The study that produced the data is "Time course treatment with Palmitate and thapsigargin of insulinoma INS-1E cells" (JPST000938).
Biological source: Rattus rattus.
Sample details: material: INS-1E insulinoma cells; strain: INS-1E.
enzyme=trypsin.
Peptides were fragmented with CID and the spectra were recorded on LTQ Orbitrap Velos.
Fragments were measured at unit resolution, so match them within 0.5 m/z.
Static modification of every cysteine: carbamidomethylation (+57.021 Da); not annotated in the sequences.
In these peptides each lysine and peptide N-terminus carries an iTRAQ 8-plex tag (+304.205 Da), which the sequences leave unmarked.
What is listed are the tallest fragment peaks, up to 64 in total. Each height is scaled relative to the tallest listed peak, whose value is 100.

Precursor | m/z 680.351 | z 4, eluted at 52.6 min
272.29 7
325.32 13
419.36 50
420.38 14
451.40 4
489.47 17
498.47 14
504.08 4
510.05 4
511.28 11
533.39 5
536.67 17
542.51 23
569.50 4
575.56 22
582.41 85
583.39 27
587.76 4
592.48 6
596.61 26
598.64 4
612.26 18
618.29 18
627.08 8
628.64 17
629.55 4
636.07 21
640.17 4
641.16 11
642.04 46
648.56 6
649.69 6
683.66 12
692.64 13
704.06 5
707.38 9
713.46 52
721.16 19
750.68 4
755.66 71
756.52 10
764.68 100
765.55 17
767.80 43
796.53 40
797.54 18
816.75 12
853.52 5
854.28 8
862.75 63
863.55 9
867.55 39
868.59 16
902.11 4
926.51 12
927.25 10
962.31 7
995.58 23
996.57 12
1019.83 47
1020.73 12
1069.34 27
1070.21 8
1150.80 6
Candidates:
* LDDGHLNNSLGSPVQADVYFPR: very high, 99%
Elemental formula: C113[13C]7H184N33[15N]O38; Matched intensity: 62%; Protein: Galectin (Lgalsl, B4F7A3); Position in protein: 186-207; Neutral mass: 2717.375 Da
Peaks accounted for:
764.68: b12++
582.41: y4
755.66: b12-H2O++
862.75: b14++
419.36: y3
1019.83: b17++
796.53: y6
867.55: y7
583.39: y4 isotope
1069.34: b18++
596.61: y10++
995.58: y8
636.07: b9++
721.16: b11++
797.54: y6 isotope
868.59: y7 isotope
420.38: y3 isotope
498.47: y8++
692.64: b10++
996.57: y8 isotope
926.51: b15++
962.31: b16++
272.29: y2
592.48: b8++
648.56: b3
1150.80: b19++
853.52: b14-H2O++
533.39: b2
640.17: y11++